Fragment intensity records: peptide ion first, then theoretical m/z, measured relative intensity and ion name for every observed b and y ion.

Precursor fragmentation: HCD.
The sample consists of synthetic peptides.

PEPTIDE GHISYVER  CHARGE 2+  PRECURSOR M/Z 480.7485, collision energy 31
175.119 13 y1
195.088 100 b2
304.162 2 y2
308.172 16 b3
395.204 2 b4
403.230 3 y3
452.238 7 y7^2+
566.293 8 y4
653.325 70 y5
657.336 1 b6
766.409 66 y6

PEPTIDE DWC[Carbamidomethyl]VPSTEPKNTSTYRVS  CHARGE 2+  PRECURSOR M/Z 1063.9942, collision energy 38
302.114 100 b2
361.219 6 y3
462.144 72 b3
524.283 9 y4
528.278 4 y9^2+
561.213 2 b4
576.804 11 y10^2+
625.330 6 y5
691.849 2 y12^2+
712.362 13 y6
735.365 4 y13^2+
783.892 20 y14^2+
813.410 14 y7
833.426 2 y15^2+
927.453 16 y8
1055.548 6 y9
1152.601 69 y10
1281.643 7 y11
1382.691 3 y12
1469.723 5 y13
1566.776 12 y14

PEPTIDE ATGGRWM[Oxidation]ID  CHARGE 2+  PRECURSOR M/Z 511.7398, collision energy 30
134.045 10 y1
173.092 45 b2
247.129 23 y2
388.679 22 b7^2+
394.164 2 y3
425.697 3 y7^2+
443.236 5 b5
445.221 4 b8^2+
476.221 14 y8^2+
629.315 6 b6
736.345 2 y5
776.351 39 b7
793.366 9 y6
850.388 100 y7
889.435 2 b8
951.435 10 y8

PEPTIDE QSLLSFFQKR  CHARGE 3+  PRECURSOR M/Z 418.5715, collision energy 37
175.119 60 y1
216.098 3 b2
289.674 17 y4^2+
303.214 24 y2
329.182 3 b3
363.208 19 y5^2+
406.724 21 y6^2+
431.272 59 y3
463.266 7 y7^2+
578.341 100 y4
725.409 29 y5
812.441 57 y6
823.435 4 b7
925.525 12 y7